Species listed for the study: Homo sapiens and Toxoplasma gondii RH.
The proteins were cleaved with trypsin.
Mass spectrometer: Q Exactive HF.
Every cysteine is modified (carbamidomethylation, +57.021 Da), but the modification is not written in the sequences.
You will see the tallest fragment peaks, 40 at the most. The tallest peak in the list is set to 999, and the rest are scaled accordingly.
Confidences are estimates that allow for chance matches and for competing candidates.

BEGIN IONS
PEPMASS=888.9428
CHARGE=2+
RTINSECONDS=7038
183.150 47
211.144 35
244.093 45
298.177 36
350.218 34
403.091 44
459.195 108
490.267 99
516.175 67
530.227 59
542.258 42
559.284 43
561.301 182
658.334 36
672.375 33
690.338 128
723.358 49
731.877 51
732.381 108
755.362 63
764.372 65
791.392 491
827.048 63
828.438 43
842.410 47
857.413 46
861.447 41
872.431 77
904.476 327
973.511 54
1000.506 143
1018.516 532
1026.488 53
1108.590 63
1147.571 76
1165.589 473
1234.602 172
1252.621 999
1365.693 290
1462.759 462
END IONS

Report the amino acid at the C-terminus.
Lysine, symbol K.

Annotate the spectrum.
{"internal-PL-CO": 183.15, "internal-PL": 211.14, "b2": 244.09, "internal-PLS": 298.18, "y5": 490.27, "y6": 561.30, "internal-PLSFNI": 672.38, "y7": 690.34, "y14++": 731.88, "y8": 791.39, "y9": 904.48, "y10-H2O": 1000.51, "y10": 1018.52, "y11-H2O": 1147.57, "y11": 1165.59, "y12-H2O": 1234.60, "y12": 1252.62, "y13": 1365.69, "y14": 1462.76}

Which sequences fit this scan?
ENAPLSFNITEAGQSAK
Est. probability: 99%
Other candidates: none

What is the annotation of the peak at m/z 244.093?
The peak at m/z 244.093 is b2: the first 2 residues (EN), charge 1+.